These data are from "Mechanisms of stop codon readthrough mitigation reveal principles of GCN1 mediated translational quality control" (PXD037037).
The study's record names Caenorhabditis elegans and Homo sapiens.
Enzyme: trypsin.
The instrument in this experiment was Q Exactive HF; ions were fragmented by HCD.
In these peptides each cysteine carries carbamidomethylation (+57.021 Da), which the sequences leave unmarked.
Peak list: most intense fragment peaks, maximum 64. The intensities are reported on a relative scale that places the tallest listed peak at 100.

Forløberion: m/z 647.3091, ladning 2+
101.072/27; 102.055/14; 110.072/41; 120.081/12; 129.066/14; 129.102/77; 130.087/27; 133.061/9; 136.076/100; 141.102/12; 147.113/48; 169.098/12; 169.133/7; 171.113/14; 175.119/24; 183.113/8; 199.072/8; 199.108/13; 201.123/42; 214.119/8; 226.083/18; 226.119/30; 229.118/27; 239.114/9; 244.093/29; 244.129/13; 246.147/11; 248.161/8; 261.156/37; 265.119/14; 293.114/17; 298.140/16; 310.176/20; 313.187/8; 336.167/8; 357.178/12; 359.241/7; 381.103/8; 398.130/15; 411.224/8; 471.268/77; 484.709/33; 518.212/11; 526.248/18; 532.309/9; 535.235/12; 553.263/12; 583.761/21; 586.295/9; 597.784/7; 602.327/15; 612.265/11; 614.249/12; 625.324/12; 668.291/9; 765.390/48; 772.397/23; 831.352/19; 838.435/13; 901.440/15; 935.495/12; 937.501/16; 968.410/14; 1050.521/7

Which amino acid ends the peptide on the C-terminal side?
Arginine (R)

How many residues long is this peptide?
The peptide has 11 residues.

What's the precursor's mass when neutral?
1292.604 Da, which is the difference m/z − 1.00728 multiplied by 2.

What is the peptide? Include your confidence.
ENDGIYNEIAR (confidence 0.99)

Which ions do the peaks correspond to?
a1: 102.055
imm. Y: 136.076
y1: 175.119
b2-H2O: 226.083
b2: 244.093
int NEI: 357.178
y3: 359.241
b4-H2O: 398.130
y5: 602.327
y6: 765.390
y8: 935.495
y9: 1050.521

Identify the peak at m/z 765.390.
Peak at m/z 765.390, assigned y6: the last 6 residues (YNEIAR), charge 1+.

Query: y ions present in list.
y1, y3, y5, y6, y8 and y9.

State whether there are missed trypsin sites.
It has none.

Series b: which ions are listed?
b2.